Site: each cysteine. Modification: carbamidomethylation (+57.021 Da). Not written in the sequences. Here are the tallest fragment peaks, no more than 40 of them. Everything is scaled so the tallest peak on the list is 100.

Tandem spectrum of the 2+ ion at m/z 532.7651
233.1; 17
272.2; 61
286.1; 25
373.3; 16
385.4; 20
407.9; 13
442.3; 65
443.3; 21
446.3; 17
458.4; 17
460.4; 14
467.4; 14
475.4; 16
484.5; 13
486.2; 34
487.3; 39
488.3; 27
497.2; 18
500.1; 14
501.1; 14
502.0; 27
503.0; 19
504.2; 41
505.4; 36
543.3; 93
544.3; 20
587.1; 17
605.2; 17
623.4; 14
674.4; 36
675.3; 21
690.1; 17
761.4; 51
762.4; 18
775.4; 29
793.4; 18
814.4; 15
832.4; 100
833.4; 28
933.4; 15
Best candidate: MTASMTGLPR
Chance of being right: 0.99
Explained intensity: 67% | Backbone bonds with an ion: 8 of 9 | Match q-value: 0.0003 | Species: Trypanosoma cruzi | Observed mass: 1063.516 Da
Fragment annotation:
233.1; 17 b2
272.2; 61 y2
286.1; 25 b3-H2O
373.3; 16 unassigned
385.4; 20 y3
407.9; 13 unassigned
442.3; 65 y4
443.3; 21 y4 iso1
446.3; 17 unassigned
458.4; 17 unassigned
460.4; 14 unassigned
467.4; 14 y9++
475.4; 16 unassigned
484.5; 13 unassigned
486.2; 34 unassigned
487.3; 39 unassigned
488.3; 27 unassigned
497.2; 18 unassigned
500.1; 14 unassigned
501.1; 14 unassigned
502.0; 27 unassigned
503.0; 19 unassigned
504.2; 41 b5-H2O
505.4; 36 unassigned
543.3; 93 y5
544.3; 20 y5 iso1
587.1; 17 unassigned
605.2; 17 b6-H2O
623.4; 14 b6
674.4; 36 y6
675.3; 21 y6 iso1
690.1; 17 unassigned
761.4; 51 y7
762.4; 18 y7 iso1
775.4; 29 b8-H2O
793.4; 18 b8
814.4; 15 y8-H2O
832.4; 100 y8
833.4; 28 y8 iso1
933.4; 15 y9

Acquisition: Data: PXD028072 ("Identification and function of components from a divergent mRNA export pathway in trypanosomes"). The biological source of the sample is Trypanosoma cruzi Dm28c. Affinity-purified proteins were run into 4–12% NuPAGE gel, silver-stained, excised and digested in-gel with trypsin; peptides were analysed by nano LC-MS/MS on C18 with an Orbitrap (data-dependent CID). Experimental condition: strain: Dm28c; treatment: pull-down bait TcSub2. For digestion, trypsin was used. The mass spectrometer was LTQ Orbitrap XL ETD. Low-resolution MS/MS; allow 0.5 m/z on fragment masses.